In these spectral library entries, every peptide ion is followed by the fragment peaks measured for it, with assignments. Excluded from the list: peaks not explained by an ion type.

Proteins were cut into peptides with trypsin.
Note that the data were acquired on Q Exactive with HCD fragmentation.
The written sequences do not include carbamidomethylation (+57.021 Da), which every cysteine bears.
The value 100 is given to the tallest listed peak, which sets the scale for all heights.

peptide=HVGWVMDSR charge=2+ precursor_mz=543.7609
110.072 100 H immonium
175.119 18 y1
209.140 51 a2
237.135 36 b2
262.151 38 y2
475.229 7 y8 2+
825.375 9 b7
850.389 69 y7
949.455 22 y8
How sure: strong, 95%

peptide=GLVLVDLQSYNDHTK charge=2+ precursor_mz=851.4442
143.118 14 a2
171.113 33 b2
185.165 18 internal-LV-CO
213.160 18 internal-LV
270.181 100 b3
328.187 14 internal-LVD
355.271 12 a4
383.266 37 b4
385.221 13 y3
482.332 9 b5
614.291 11 y5
777.355 10 y6
864.385 35 y7
975.420 13 y8-NH3
992.441 21 y8
1105.528 20 y9
1202.539 8 y10-H2O
1203.536 10 y10-NH3
1220.555 67 y10
1319.626 38 y11
1432.715 14 y12
How sure: very strong, 99%

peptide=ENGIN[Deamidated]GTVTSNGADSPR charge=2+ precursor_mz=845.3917
102.055 6 a1
175.120 10 y1
226.084 9 b2-H2O
272.172 100 y2
283.106 9 b3-H2O
301.115 18 b3
359.202 13 y3
396.190 7 b4-H2O
602.293 8 y6
716.331 8 y7
803.366 17 y8
887.416 7 b9
904.411 41 y9
1003.482 23 y10
1104.549 4 y11
1161.553 24 y12
1276.582 25 y13
How sure: very strong, 99%

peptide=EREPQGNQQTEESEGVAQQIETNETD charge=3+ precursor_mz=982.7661
134.045 36 y1
213.087 11 internal-TE-H2O
216.098 23 internal-TN
217.082 11 y2-H2O
231.098 20 internal-TE
235.093 100 y2
244.092 24 internal-NE
286.153 20 b2
328.163 28 internal-AQQ
345.142 50 internal-ETN
346.126 11 y3-H2O
415.195 35 b3
561.217 11 y5-H2O
640.303 46 b5
697.320 21 b6
708.271 24 y6
811.368 26 b7
821.358 20 y7
841.357 19 b15-H2O 2+
841.858 23 b15-NH3 2+
850.365 36 b15 2+
891.391 28 b16-NH3 2+
899.900 27 b16 2+
939.431 38 b8
990.930 11 b18-NH3 2+
999.458 23 b18 2+
1054.967 27 b19-NH3 2+
1063.471 30 b19 2+
1067.488 32 b9
1148.506 11 y10
1168.531 20 b10
1297.571 22 b11
1426.620 20 b12
1798.786 22 b16
How sure: very strong, 99%